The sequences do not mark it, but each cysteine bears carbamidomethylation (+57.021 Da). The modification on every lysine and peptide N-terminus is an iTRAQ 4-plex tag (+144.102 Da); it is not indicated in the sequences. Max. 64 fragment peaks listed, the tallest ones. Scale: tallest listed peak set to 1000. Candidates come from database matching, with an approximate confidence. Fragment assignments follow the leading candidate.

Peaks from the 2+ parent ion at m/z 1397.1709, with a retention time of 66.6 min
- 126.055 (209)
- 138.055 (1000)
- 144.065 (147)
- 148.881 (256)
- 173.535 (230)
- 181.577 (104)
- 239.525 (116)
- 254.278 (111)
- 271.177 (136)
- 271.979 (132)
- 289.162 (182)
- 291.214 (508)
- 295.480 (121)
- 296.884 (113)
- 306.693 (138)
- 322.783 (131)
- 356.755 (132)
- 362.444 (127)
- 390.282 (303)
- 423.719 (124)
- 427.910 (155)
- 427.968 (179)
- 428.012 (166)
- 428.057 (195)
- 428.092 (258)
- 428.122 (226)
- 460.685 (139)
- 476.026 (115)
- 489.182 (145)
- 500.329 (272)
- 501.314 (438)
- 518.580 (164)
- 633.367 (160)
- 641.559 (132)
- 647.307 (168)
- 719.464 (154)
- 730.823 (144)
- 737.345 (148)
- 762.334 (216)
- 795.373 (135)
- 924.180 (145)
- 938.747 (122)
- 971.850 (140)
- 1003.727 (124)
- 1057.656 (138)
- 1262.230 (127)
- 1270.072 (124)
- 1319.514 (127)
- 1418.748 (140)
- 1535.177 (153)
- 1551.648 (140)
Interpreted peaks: 289.162 is b2, 291.214 is y1, 390.282 is y2, 500.329 is y3-H2O, 501.314 is y3-NH3, 633.367 is y4, 647.307 is b6, 762.334 is b7
Match: SGAGTEDSACIPWAYYSTVDQVK (good)
Molecular formula: C117[13C]6H185N29[15N]2O41S | Error: +2.3 ppm | Intensity explained: 24% | Bonds covered: 6 of 22 | Protein's organism: Homo sapiens | Neutral mass: 2792.327 Da | Residues whose order the peaks leave open: S1-G2, A3-E6, S8-V19, D20-Q21

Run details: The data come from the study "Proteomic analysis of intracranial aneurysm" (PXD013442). The sample was obtained from Homo sapiens. Sample conditions: material: brain vessel tissue; groups in itraq mix: control and three intracranial aneurysm subgroups (pooled). The protease used was trypsin. The mass spectrometer used was LTQ Orbitrap, with HCD as the fragmentation method.